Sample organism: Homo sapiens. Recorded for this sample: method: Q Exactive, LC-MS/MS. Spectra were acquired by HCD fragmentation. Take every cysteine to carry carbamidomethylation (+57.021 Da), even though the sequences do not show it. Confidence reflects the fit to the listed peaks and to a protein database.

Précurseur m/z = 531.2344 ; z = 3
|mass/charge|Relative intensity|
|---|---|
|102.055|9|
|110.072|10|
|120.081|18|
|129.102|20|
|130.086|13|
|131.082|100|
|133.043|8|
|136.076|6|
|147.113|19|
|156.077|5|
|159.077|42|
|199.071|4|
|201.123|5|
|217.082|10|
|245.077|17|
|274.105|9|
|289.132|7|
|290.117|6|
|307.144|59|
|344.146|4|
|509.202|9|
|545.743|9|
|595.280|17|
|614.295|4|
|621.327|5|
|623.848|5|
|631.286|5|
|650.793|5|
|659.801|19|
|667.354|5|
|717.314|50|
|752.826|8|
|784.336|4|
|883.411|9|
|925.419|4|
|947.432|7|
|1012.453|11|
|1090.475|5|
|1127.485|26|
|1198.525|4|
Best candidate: SADEVMRFFSDCK (confidence 0.99)
Precursor error: +0.4 ppm
Share of listed intensity explained: 80%
Protein: Heterogeneous nuclear ribonucleoprotein H2 (HNRNPH2, P55795)
Neutral mass: 1590.681 Da
Order not shown by the fragments: M6-F9, S10-D11
Fragment assignments: 102.055 [immonium E], 120.081 [immonium F], 129.102 [y1-H2O], 130.086 [y1-NH3], 131.082 [a2], 133.043 [immonium C(cam)], 147.113 [y1], 159.077 [b2], 217.082 [internal-DE-CO], 245.077 [internal-DE], 274.105 [b3], 289.132 [y2-H2O], 290.117 [y2-NH3], 307.144 [y2], 344.146 [internal-DEV], 509.202 [y4], 545.743 [y8++], 595.280 [y9++], 650.793 [y10-H2O++], 659.801 [y10++], 717.314 [y11++], 752.826 [y12++], 1090.475 [y8]